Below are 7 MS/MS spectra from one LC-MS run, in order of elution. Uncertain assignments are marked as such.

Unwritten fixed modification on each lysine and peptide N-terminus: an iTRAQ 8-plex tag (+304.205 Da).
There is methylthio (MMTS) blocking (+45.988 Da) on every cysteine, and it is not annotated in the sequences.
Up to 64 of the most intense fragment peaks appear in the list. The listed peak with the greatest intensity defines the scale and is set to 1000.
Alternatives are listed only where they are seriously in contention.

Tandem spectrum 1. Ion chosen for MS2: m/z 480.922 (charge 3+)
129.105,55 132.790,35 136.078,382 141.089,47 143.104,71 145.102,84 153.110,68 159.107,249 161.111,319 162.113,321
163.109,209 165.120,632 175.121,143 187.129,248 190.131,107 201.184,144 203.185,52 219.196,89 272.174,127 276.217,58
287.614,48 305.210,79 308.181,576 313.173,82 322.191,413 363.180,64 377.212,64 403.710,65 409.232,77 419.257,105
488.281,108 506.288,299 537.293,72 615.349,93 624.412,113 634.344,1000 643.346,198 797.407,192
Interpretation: NSHYPQHPR with an M+1 precursor
Probability: 0.99
Assignments:
129.105,55[unknown] 132.790,35[unknown] 136.078,382[imm Y] 141.089,47[unknown] 143.104,71[unknown] 145.102,84[unknown] 153.110,68[unknown] 159.107,249[unknown] 161.111,319[unknown] 162.113,321[unknown]
163.109,209[unknown] 165.120,632[unknown] 175.121,143[y(1)] 187.129,248[unknown] 190.131,107[unknown] 201.184,144[unknown] 203.185,52[unknown] 219.196,89[unknown] 272.174,127[y(2)] 276.217,58[unknown]
287.614,48[unknown] 305.210,79[unknown] 308.181,576[unknown] 313.173,82[b(3)-H2O^2] 322.191,413[unknown] 363.180,64[int. PQH] 377.212,64[unknown] 403.710,65[b(4)^2] 409.232,77[y(3)] 419.257,105[b(1)]
488.281,108[b(2)-H2O] 506.288,299[b(2)] 537.293,72[y(4)] 615.349,93[a(3)] 624.412,113[unknown] 634.344,1000[y(5)] 643.346,198[b(3)] 797.407,192[y(6)]

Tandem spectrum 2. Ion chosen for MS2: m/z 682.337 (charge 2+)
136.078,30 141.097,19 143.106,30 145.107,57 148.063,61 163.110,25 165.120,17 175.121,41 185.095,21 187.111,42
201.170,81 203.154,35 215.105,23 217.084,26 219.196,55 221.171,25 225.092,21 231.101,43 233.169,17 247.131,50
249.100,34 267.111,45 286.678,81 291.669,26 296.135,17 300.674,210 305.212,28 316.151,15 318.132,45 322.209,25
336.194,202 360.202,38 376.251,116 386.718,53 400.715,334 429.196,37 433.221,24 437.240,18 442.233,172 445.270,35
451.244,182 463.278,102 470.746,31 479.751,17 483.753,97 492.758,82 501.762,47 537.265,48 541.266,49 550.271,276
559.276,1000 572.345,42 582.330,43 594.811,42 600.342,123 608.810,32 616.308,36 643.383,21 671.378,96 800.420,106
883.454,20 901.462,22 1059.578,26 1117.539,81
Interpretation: ASHAETTDVE
Probability: 0.99
Assignments:
136.078,30[unknown] 141.097,19[unknown] 143.106,30[unknown] 145.107,57[unknown] 148.063,61[y(1)] 163.110,25[unknown] 165.120,17[unknown] 175.121,41[unknown] 185.095,21[unknown] 187.111,42[unknown]
201.170,81[unknown] 203.154,35[unknown] 215.105,23[int. DV] 217.084,26[int. TD] 219.196,55[unknown] 221.171,25[unknown] 225.092,21[unknown] 231.101,43[unknown] 233.169,17[unknown] 247.131,50[y(2)]
249.100,34[unknown] 267.111,45[unknown] 286.678,81[unknown] 291.669,26[unknown] 296.135,17[int. SHA] 300.674,210[unknown] 305.212,28[whole tag] 316.151,15[int. TDV] 318.132,45[int. TTD] 322.209,25[unknown]
336.194,202[unknown] 360.202,38[unknown] 376.251,116[b(1)] 386.718,53[unknown] 400.715,334[b(5)^2] 429.196,37[unknown] 433.221,24[unknown] 437.240,18[unknown] 442.233,172[b(6)-H2O^2] 445.270,35[b(2)-H2O]
451.244,182[b(6)^2] 463.278,102[b(2)] 470.746,31[unknown] 479.751,17[unknown] 483.753,97[unknown] 492.758,82[b(7)-H2O^2] 501.762,47[b(7)^2] 537.265,48[unknown] 541.266,49[unknown] 550.271,276[b(8)-H2O^2]
559.276,1000[b(8)^2] 572.345,42[a(3)] 582.330,43[b(3)-H2O] 594.811,42[unknown] 600.342,123[b(3)] 608.810,32[b(9)^2] 616.308,36[unknown] 643.383,21[a(4)] 671.378,96[b(4)] 800.420,106[b(5)]
883.454,20[b(6)-H2O] 901.462,22[b(6)] 1059.578,26[unknown] 1117.539,81[b(8)]

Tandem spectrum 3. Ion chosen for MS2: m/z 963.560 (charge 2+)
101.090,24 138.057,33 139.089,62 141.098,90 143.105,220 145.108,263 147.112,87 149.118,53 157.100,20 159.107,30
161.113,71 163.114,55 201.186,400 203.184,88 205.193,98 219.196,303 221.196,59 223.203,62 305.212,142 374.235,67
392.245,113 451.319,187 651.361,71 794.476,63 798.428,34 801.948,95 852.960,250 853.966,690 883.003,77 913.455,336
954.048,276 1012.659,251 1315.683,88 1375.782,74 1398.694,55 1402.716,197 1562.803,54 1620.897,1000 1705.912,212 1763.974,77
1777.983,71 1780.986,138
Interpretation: SSATFDKEK with an M+1 precursor
Probability: 0.99
Assignments:
101.090,24[unknown] 138.057,33[unknown] 139.089,62[unknown] 141.098,90[unknown] 143.105,220[unknown] 145.108,263[unknown] 147.112,87[unknown] 149.118,53[unknown] 157.100,20[unknown] 159.107,30[unknown]
161.113,71[unknown] 163.114,55[unknown] 201.186,400[unknown] 203.184,88[unknown] 205.193,98[unknown] 219.196,303[unknown] 221.196,59[unknown] 223.203,62[unknown] 305.212,142[whole tag] 374.235,67[unknown]
392.245,113[b(1)] 451.319,187[y(1)] 651.361,71[b(4)] 794.476,63[unknown] 798.428,34[b(5)] 801.948,95[unknown] 852.960,250[unknown] 853.966,690[unknown] 883.003,77[unknown] 913.455,336[b(6)]
954.048,276[precursor-H2O^2] 1012.659,251[y(3)] 1315.683,88[unknown] 1375.782,74[unknown] 1398.694,55[unknown] 1402.716,197[unknown] 1562.803,54[unknown] 1620.897,1000[unknown] 1705.912,212[unknown] 1763.974,77[unknown]
1777.983,71[unknown] 1780.986,138[unknown]

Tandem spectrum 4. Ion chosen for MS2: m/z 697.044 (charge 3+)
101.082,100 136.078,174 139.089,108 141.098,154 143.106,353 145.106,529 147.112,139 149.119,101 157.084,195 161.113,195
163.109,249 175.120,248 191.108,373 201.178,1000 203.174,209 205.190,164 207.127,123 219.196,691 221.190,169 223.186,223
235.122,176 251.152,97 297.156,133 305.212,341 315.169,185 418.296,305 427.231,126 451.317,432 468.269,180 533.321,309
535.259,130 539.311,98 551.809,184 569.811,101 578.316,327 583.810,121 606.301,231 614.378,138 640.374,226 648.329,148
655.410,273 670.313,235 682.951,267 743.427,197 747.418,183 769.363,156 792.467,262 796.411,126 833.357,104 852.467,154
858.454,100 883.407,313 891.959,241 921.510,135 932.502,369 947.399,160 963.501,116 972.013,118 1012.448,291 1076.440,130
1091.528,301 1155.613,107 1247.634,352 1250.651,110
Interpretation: IN[Deamidated]VDGQPHEHGFK with an M+2 precursor
Probability: 0.60
Assignments:
101.082,100[unknown] 136.078,174[unknown] 139.089,108[unknown] 141.098,154[unknown] 143.106,353[unknown] 145.106,529[unknown] 147.112,139[unknown] 149.119,101[unknown] 157.084,195[unknown] 161.113,195[unknown]
163.109,249[unknown] 175.120,248[unknown] 191.108,373[unknown] 201.178,1000[unknown] 203.174,209[unknown] 205.190,164[unknown] 207.127,123[unknown] 219.196,691[unknown] 221.190,169[unknown] 223.186,223[unknown]
235.122,176[unknown] 251.152,97[unknown] 297.156,133[unknown] 305.212,341[whole tag] 315.169,185[unknown] 418.296,305[b(1)] 427.231,126[unknown] 451.317,432[y(1)] 468.269,180[unknown] 533.321,309[b(2)]
535.259,130[unknown] 539.311,98[unknown] 551.809,184[unknown] 569.811,101[unknown] 578.316,327[y(7)^2] 583.810,121[b(8)^2] 606.301,231[unknown] 614.378,138[b(3)-H2O] 640.374,226[unknown] 648.329,148[b(9)^2]
655.410,273[y(3)] 670.313,235[unknown] 682.951,267[unknown] 743.427,197[unknown] 747.418,183[b(4)] 769.363,156[unknown] 792.467,262[y(4)] 796.411,126[unknown] 833.357,104[unknown] 852.467,154[unknown]
858.454,100[unknown] 883.407,313[unknown] 891.959,241[unknown] 921.510,135[y(5)] 932.502,369[b(6)] 947.399,160[unknown] 963.501,116[unknown] 972.013,118[unknown] 1012.448,291[unknown] 1076.440,130[unknown]
1091.528,301[unknown] 1155.613,107[y(7)] 1247.634,352[unknown] 1250.651,110[unknown]

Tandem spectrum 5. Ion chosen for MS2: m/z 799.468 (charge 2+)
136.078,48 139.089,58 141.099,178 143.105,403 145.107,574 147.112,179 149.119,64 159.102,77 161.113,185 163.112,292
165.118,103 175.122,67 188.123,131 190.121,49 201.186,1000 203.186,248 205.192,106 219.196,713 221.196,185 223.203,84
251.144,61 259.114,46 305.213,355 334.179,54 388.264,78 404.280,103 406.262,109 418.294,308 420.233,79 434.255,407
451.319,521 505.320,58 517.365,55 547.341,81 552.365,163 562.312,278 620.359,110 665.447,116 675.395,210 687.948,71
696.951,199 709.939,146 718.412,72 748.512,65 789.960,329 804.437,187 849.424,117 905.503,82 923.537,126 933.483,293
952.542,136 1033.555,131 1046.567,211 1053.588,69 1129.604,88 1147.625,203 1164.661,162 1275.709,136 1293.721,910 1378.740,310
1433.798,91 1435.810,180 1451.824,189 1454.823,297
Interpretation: EQIQ[Deamidated]ELTK
Probability: 0.99
Assignments:
136.078,48[unknown] 139.089,58[unknown] 141.099,178[unknown] 143.105,403[unknown] 145.107,574[unknown] 147.112,179[unknown] 149.119,64[unknown] 159.102,77[unknown] 161.113,185[unknown] 163.112,292[unknown]
165.118,103[unknown] 175.122,67[unknown] 188.123,131[unknown] 190.121,49[unknown] 201.186,1000[unknown] 203.186,248[unknown] 205.192,106[unknown] 219.196,713[unknown] 221.196,185[unknown] 223.203,84[unknown]
251.144,61[unknown] 259.114,46[unknown] 305.213,355[whole tag] 334.179,54[unknown] 388.264,78[unknown] 404.280,103[unknown] 406.262,109[a(1)] 418.294,308[unknown] 420.233,79[unknown] 434.255,407[b(1)]
451.319,521[y(1)] 505.320,58[unknown] 517.365,55[unknown] 547.341,81[unknown] 552.365,163[y(2)] 562.312,278[b(2)] 620.359,110[unknown] 665.447,116[y(3)] 675.395,210[b(3)] 687.948,71[unknown]
696.951,199[unknown] 709.939,146[unknown] 718.412,72[unknown] 748.512,65[unknown] 789.960,329[unknown] 804.437,187[b(4)] 849.424,117[unknown] 905.503,82[unknown] 923.537,126[y(5)] 933.483,293[b(5)]
952.542,136[unknown] 1033.555,131[unknown] 1046.567,211[b(6)] 1053.588,69[unknown] 1129.604,88[b(7)-H2O] 1147.625,203[b(7)] 1164.661,162[y(7)] 1275.709,136[unknown] 1293.721,910[unknown] 1378.740,310[unknown]
1433.798,91[unknown] 1435.810,180[unknown] 1451.824,189[unknown] 1454.823,297[unknown]

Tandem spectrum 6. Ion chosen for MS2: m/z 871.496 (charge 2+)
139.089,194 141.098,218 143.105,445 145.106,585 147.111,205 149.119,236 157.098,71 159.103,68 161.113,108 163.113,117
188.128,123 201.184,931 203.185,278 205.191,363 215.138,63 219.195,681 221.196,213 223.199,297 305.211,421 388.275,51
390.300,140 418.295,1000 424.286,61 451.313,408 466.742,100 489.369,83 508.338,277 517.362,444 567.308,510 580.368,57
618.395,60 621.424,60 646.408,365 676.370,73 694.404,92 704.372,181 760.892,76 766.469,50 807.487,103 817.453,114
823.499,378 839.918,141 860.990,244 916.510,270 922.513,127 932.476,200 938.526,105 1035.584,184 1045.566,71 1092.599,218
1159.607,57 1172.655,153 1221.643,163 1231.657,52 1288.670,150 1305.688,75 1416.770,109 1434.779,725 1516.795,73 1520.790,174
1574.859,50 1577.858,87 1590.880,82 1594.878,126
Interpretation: FDHIDINEK with an M+3 precursor
Probability: 0.90
Assignments:
139.089,194[unknown] 141.098,218[unknown] 143.105,445[unknown] 145.106,585[unknown] 147.111,205[unknown] 149.119,236[unknown] 157.098,71[unknown] 159.103,68[unknown] 161.113,108[unknown] 163.113,117[unknown]
188.128,123[unknown] 201.184,931[unknown] 203.185,278[unknown] 205.191,363[unknown] 215.138,63[unknown] 219.195,681[unknown] 221.196,213[unknown] 223.199,297[unknown] 305.211,421[whole tag] 388.275,51[unknown]
390.300,140[unknown] 418.295,1000[unknown] 424.286,61[a(1)] 451.313,408[y(1)] 466.742,100[b(5)^2] 489.369,83[unknown] 508.338,277[unknown] 517.362,444[unknown] 567.308,510[b(2)] 580.368,57[y(2)]
618.395,60[unknown] 621.424,60[unknown] 646.408,365[unknown] 676.370,73[a(3)] 694.404,92[y(3)] 704.372,181[b(3)] 760.892,76[unknown] 766.469,50[unknown] 807.487,103[y(4)] 817.453,114[b(4)]
823.499,378[unknown] 839.918,141[unknown] 860.990,244[precursor-H2O^2] 916.510,270[unknown] 922.513,127[y(5)] 932.476,200[b(5)] 938.526,105[unknown] 1035.584,184[y(6)] 1045.566,71[b(6)] 1092.599,218[unknown]
1159.607,57[b(7)] 1172.655,153[y(7)] 1221.643,163[unknown] 1231.657,52[unknown] 1288.670,150[unknown] 1305.688,75[unknown] 1416.770,109[unknown] 1434.779,725[unknown] 1516.795,73[unknown] 1520.790,174[unknown]
1574.859,50[unknown] 1577.858,87[unknown] 1590.880,82[unknown] 1594.878,126[unknown]

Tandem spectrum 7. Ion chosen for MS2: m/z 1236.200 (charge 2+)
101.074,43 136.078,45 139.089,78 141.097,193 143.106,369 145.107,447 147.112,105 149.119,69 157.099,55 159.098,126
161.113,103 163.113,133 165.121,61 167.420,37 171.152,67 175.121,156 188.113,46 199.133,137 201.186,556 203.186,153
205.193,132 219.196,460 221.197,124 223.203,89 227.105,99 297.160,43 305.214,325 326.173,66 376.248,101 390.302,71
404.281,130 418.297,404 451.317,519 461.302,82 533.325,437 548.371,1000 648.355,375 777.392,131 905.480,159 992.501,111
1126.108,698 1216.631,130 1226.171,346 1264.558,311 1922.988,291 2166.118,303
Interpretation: LDDEGWEDLKLPK with an M+1 precursor
Probability: 0.99
Assignments:
101.074,43[unknown] 136.078,45[unknown] 139.089,78[unknown] 141.097,193[unknown] 143.106,369[unknown] 145.107,447[unknown] 147.112,105[unknown] 149.119,69[unknown] 157.099,55[unknown] 159.098,126[unknown]
161.113,103[unknown] 163.113,133[unknown] 165.121,61[unknown] 167.420,37[unknown] 171.152,67[unknown] 175.121,156[unknown] 188.113,46[unknown] 199.133,137[unknown] 201.186,556[unknown] 203.186,153[unknown]
205.193,132[unknown] 219.196,460[unknown] 221.197,124[unknown] 223.203,89[unknown] 227.105,99[unknown] 297.160,43[unknown] 305.214,325[whole tag] 326.173,66[unknown] 376.248,101[unknown] 390.302,71[a(1)]
404.281,130[unknown] 418.297,404[b(1)] 451.317,519[y(1)] 461.302,82[unknown] 533.325,437[b(2)] 548.371,1000[y(2)] 648.355,375[b(3)] 777.392,131[b(4)] 905.480,159[b(10)^2] 992.501,111[unknown]
1126.108,698[unknown] 1216.631,130[unknown] 1226.171,346[unknown] 1264.558,311[b(8)] 1922.988,291[unknown] 2166.118,303[unknown]

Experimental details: The study's record names Lupinus albus and Lupinus mutabilis. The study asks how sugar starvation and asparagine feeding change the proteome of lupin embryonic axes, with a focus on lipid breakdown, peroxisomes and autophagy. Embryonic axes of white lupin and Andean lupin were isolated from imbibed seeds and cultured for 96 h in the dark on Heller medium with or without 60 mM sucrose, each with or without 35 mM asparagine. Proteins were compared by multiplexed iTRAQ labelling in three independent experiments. Sample conditions: material: embryonic axes; time: 96 h in vitro culture; medium: Heller medium. The proteins underwent trypsin digestion. Note that the instrument was Q Exactive.